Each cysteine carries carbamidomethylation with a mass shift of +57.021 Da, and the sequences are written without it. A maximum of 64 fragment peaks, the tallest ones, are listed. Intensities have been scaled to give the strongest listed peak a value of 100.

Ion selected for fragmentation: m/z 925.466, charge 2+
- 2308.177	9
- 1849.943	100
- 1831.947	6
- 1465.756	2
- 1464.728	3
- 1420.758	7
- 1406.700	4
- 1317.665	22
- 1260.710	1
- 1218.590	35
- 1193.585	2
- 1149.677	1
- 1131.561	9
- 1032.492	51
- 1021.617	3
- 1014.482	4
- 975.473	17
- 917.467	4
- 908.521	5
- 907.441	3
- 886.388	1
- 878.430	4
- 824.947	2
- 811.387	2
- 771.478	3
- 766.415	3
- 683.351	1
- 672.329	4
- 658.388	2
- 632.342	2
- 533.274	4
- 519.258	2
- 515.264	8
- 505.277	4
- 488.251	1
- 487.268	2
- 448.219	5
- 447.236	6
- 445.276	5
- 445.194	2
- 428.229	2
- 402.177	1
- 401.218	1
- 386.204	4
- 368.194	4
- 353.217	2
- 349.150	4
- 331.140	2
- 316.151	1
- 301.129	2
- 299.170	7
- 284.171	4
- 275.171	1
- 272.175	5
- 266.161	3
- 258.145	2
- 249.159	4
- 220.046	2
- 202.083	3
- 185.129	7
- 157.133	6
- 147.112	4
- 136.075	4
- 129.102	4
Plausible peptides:
#1 AINSFVSVGPGCTIYHK (98%)
Mods: only the fixed ones | Monoisotopic mass: 1848.9193 Da | Bond coverage: 12 of 16 | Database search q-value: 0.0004 | Source protein: GST C-terminal domain-containing protein (NEMVEDRAFT_v1g247826, A7SWL2) | Residues the ladder does not order: A1-I2, G11-I14
Peak identities:
- 2308.177	9 none
- 1849.943	100 none
- 1831.947	6 none
- 1465.756	2 none
- 1464.728	3 y13
- 1420.758	7 none
- 1406.700	4 none
- 1317.665	22 y12
- 1260.710	1 none
- 1218.590	35 y11
- 1193.585	2 none
- 1149.677	1 none
- 1131.561	9 y10
- 1032.492	51 y9
- 1021.617	3 none
- 1014.482	4 y9-H2O
- 975.473	17 y8
- 917.467	4 none
- 908.521	5 none
- 907.441	3 none
- 886.388	1 none
- 878.430	4 y7
- 824.947	2 none
- 811.387	2 none
- 771.478	3 none
- 766.415	3 none
- 683.351	1 none
- 672.329	4 none
- 658.388	2 none
- 632.342	2 b6
- 533.274	4 b5
- 519.258	2 none
- 515.264	8 b5-H2O
- 505.277	4 a5
- 488.251	1 none
- 487.268	2 none
- 448.219	5 int(NSFV)
- 447.236	6 y3
- 445.276	5 none
- 445.194	2 none
- 428.229	2 none
- 402.177	1 none
- 401.218	1 none
- 386.204	4 b4
- 368.194	4 b4-H2O
- 353.217	2 none
- 349.150	4 int(NSF)
- 331.140	2 int(NSF-H2O)
- 316.151	1 none
- 301.129	2 int(YH)
- 299.170	7 b3
- 284.171	4 y2
- 275.171	1 none
- 272.175	5 none
- 266.161	3 y2-H2O
- 258.145	2 none
- 249.159	4 none
- 220.046	2 none
- 202.083	3 int(NS)
- 185.129	7 b2
- 157.133	6 a2
- 147.112	4 y1
- 136.075	4 Imm-Y
- 129.102	4 y1-H2O

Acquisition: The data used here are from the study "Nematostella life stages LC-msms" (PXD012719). The sample analysed here came from Nematostella vectensis. The protease here was trypsin. Measurements were performed with Q Exactive as the instrument. Note that fragments of known charge are reported as if singly charged.